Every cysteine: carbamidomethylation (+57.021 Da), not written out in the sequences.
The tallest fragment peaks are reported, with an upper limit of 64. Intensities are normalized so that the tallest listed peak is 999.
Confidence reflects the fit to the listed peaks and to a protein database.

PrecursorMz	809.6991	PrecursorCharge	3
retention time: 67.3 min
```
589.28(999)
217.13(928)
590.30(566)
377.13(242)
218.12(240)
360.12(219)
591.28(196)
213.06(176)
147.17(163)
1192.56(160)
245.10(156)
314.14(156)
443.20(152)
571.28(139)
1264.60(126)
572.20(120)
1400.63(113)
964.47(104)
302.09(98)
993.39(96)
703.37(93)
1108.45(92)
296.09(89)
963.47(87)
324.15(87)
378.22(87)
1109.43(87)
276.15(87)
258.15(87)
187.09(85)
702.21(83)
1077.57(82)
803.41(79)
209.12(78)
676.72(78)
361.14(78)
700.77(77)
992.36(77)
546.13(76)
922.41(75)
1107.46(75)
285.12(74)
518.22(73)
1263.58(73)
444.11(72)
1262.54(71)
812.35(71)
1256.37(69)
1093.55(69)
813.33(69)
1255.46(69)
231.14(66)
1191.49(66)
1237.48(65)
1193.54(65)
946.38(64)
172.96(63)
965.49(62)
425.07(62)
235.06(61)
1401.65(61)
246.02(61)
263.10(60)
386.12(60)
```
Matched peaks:
- y1 +K, 147.17
- y2 +E, 276.15
- y3 +T, 377.13
- y5 +PD, 589.28
- y6 +L, 702.21
- y7 +T, 803.41
- y8 +C, 963.47
- y10 +DI, 1191.49
- y11 +A, 1262.54
- y12++ +H, 700.77
- b2 +PF, 245.10
- b3 +D, 360.12
- b5 +GE, 546.13
- y2-H2O, 258.15
- y5-H2O, 571.28
- y8-NH3, 946.38
- a2, 217.13
- a5, 518.22
- b3 iso1, 361.14
- y3 iso1, 378.22
Leading candidate: PFDGESFTFHADICTLPDTEK [0.99]
Calculated mass: 2426.0736 Da
Error: +0.8 ppm
Matched intensity: 46%
Neutral mass: 2426.075 Da
Residues the ladder does not order: P1-F2, G4-E5, S6-F9, D12-I13, P17-D18

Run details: Proteins were proteolysed with trypsin. Fragmentation type: HCD. Fragment m/z values are accurate only to about 0.5.